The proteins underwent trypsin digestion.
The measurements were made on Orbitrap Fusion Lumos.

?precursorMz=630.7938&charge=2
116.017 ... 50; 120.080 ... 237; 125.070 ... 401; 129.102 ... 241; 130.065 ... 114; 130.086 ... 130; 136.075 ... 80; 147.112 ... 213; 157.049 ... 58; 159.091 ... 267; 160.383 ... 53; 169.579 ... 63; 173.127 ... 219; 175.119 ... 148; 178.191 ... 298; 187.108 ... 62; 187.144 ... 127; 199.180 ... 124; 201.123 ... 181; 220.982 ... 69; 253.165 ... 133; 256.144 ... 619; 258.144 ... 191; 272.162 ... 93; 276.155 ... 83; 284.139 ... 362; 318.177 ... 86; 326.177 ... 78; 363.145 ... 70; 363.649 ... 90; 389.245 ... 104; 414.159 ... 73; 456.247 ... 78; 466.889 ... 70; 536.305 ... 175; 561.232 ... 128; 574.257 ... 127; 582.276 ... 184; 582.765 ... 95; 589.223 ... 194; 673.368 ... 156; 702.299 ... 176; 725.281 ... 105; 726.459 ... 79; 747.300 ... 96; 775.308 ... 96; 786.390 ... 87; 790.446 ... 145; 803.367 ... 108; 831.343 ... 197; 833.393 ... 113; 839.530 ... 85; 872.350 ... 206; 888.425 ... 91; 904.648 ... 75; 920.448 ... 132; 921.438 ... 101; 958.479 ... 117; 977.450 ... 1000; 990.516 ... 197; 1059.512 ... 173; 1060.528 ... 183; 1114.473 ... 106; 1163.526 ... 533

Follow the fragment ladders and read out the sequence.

The precursor sits at m/z 630.7938 with charge 2+, so the neutral mass is 1259.573 Da.

We read the y series from the C-terminus, starting from water plus a proton (19.018):
y1 147.112: +128.094 = K
y2 276.155: +129.043 = E
y3 389.245: +113.090 = L/I
y4 536.305: +147.060 = F
y5 673.368: +137.063 = H
y6 833.393: +160.025 = C(+57.02)
y8 977.450: +144.057 = possibly G + S
y9 1163.526: +186.076 = W
From the last y ion to the whole peptide (MH+): 97.05 = P

b ladder from the N-terminus, baseline proton = 1.007:
b2 284.139: +283.132 = possibly P + W
b? 725.281: +441.142 = a gap that this step does not resolve
b? 872.350: +147.069 = F
b? 1114.473: +242.123 = possibly E + L/I, or K + N
What is left from the last b ion to MH+ less water: 128.10 = K

These singly charged ions give only part of the sequence: PW<gap 144.057>C[Carbamidomethyl]HFLEK. Each L may be isoleucine.

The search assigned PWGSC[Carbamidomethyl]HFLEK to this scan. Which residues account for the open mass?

GS weighs 144.053, for the gap of 144.057.
Calculated mass 1259.576 Da; observed 1259.573 Da.

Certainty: 0.99
What each peak is: 120.08 F immonium, 129.10 y1-18, 130.09 y1-17, 147.11 y1, 159.09 W immonium, 256.14 a2, 258.14 y2-18, 276.16 y2, 284.14 b2, 363.15 b6^2, 389.25 y3, 536.31 y4, 582.28 y9^2, 673.37 y5, 725.28 b6, 833.39 y6, 872.35 b7, 977.45 y8, 1114.47 b9, 1163.53 y9